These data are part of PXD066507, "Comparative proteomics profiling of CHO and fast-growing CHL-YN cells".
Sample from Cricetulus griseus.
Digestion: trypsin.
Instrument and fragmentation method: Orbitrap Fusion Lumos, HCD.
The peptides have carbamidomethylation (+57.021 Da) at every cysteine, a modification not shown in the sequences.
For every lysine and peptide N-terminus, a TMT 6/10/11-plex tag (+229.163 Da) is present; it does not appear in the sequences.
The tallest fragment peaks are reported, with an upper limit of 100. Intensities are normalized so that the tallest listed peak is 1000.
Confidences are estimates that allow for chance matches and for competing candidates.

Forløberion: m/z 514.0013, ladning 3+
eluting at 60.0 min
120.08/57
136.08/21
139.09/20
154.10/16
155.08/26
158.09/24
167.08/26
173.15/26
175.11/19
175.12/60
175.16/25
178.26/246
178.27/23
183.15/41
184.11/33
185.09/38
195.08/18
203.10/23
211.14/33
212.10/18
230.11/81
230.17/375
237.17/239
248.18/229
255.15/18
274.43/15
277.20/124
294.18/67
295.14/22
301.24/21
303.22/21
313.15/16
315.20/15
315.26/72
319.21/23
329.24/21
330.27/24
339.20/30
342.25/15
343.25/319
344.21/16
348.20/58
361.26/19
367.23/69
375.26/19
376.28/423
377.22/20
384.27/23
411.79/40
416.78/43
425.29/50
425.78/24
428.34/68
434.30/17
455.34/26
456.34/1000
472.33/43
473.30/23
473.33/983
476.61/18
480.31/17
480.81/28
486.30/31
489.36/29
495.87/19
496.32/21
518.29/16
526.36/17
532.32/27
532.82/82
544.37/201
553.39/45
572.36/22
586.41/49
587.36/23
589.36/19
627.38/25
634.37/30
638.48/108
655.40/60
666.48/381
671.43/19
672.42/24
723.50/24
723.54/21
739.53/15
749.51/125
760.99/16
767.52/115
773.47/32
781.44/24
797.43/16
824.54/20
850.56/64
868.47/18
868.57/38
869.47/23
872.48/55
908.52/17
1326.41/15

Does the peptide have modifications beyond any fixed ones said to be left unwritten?
No, there is none to report.

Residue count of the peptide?
10 residues in total.

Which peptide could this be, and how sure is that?
LIPLTTQAPK - 0.99

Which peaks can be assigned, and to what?
| m/z | ion |
|---|---|
| 376.28 | y(1) |
| 473.33 | y(2) |
| 237.17 | y(2)++ |
| 544.37 | y(3) |
| 672.42 | y(4) |
| 773.47 | y(5) |
| 343.25 | b(1) |
| 456.34 | b(2) |
| 553.39 | b(3) |
| 666.48 | b(4) |
| 767.52 | b(5) |
| 868.57 | b(6) |
| 526.36 | y(3)-H2O |
| 655.40 | y(4)-NH3 |
| 749.51 | b(5)-H2O |
| 850.56 | b(6)-H2O |
| 315.26 | a(1) |
| 428.34 | a(2) |
| 638.48 | a(4) |
| 739.53 | a(5) |
| 175.11 | TT-CO internal |
| 183.15 | IP-CO internal |
| 185.09 | TT-H2O internal |
| 203.10 | TT internal |
| 211.14 | IP internal |
| 212.10 | TQ-H2O internal |
| 230.11 | TQ internal |
| 230.17 | cleaved tag |

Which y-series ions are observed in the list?
y1, y2, y3, y4 and y5.

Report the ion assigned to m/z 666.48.
What appears at m/z 666.48 is b(4), namely the first 4 residues (LIPL), charge 1+.

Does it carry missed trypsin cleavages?
Zero missed sites.

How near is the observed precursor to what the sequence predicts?
The calculated m/z comes out at 514.0007, for an error of +1.2 ppm.